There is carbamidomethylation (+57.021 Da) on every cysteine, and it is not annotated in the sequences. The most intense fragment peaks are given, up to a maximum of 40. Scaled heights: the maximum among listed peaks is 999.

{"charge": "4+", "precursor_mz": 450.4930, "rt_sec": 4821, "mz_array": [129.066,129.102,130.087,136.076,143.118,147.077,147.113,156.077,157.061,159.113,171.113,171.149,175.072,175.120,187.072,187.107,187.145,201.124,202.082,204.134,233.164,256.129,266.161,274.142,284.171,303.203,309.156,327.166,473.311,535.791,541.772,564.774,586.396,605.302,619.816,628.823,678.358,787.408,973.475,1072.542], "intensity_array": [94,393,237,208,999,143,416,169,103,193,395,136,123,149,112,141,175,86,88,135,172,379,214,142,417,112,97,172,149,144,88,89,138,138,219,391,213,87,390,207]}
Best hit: AVSSVVGEARPLSFDHK - 90%
Explained intensity: 67%; Organism: Caenorhabditis elegans; Neutral mass: 1797.943 Da; Residues whose order the peaks leave open: A1-V2, S3-V5, G7-E8, A9-D15
Ions assigned: 143.118: a2, 284.171: y2, 147.113: y1, 171.113: b2, 129.102: y1-H2O, 628.823: y11(2+), 256.129: VSS-H2O internal, 130.087: y1-NH3, 619.816: y11-H2O(2+), 266.161: y2-H2O, 678.358: y12(2+), 159.113: VS-CO internal, 327.166: b4-H2O, 535.791: y9(2+), 147.077: SS-CO internal, 274.142: VSS internal, 187.107: VS internal, 175.072: SS internal, 187.072: GE internal, 157.061: SS-H2O internal, 201.124: LS internal

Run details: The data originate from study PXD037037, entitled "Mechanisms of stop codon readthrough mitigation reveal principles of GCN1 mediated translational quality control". Species listed for the study: Caenorhabditis elegans and Homo sapiens. enzyme=trypsin. Instrument and fragmentation method: Q Exactive HF, HCD.